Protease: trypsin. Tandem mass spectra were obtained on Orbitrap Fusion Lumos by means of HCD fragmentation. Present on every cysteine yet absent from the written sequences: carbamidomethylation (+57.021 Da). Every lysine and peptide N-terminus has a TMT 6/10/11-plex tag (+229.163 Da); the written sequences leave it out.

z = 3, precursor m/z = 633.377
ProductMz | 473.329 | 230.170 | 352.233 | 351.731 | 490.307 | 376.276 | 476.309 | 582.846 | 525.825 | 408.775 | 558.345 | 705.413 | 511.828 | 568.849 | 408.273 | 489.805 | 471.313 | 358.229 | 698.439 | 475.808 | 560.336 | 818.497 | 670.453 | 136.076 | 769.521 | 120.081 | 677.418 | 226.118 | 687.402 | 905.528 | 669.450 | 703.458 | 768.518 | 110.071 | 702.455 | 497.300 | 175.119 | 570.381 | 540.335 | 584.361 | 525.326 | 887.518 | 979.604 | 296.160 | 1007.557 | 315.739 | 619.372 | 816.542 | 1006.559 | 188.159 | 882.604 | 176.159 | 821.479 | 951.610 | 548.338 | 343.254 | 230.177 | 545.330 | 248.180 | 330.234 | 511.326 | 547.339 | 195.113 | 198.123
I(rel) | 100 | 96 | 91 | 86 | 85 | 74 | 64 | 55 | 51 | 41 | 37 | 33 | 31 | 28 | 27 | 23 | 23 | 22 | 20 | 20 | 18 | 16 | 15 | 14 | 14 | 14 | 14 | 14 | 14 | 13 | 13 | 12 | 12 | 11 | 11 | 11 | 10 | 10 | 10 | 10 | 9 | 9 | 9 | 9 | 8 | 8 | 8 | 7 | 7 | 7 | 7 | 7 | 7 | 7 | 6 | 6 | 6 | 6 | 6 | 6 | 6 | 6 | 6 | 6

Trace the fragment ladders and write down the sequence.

The precursor m/z of 633.377 at charge 3+ translates to a neutral mass of 1897.109 Da.

y ladder from the C-terminus, baseline water + proton = 19.018:
y1 376.276: +357.258 = K(+229.16)
y2 473.329: +97.053 = P
y4 698.439: +225.110 = maybe P + Q; order not shown
The whole peptide (MH+) lies 1199.68 above the last y ion, matching residues left unassigned

We read the b series from the N-terminus, starting from a proton (1.007):
b1 358.229: +357.222 = Q with the terminal +229.16
b2 471.313: +113.084 = L/I
b3 558.345: +87.032 = S
b4 705.413: +147.068 = F
b5 818.497: +113.084 = L/I
b6 905.528: +87.031 = S

Between the cleavages of b 905.528 and y 698.439, by the precursor mass: 295.16 = residues left unassigned

The steps fix QLSFLS{295.16}{225.110}PK, where a mass stands for residues that they leave open. I and L are not distinguished.

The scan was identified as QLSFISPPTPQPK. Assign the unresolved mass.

295.16 = PPT (calculated 295.153)
225.110 = PQ (calculated 225.111)
Total: 1897.108 Da calculated, 1897.109 Da from the precursor.

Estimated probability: 99%
Matched peaks:
120.081	immonium F
230.170	cleaved tag
296.160	internal PPT
330.234	a1
358.229	b1
376.276	y1
471.313	b2
473.329	y2
497.300	y7++
540.335	b3-H2O
558.345	b3
584.361	y3-NH3
677.418	a4
687.402	b4-H2O
698.439	y4
705.413	b4
818.497	b5
887.518	b6-H2O
905.528	b6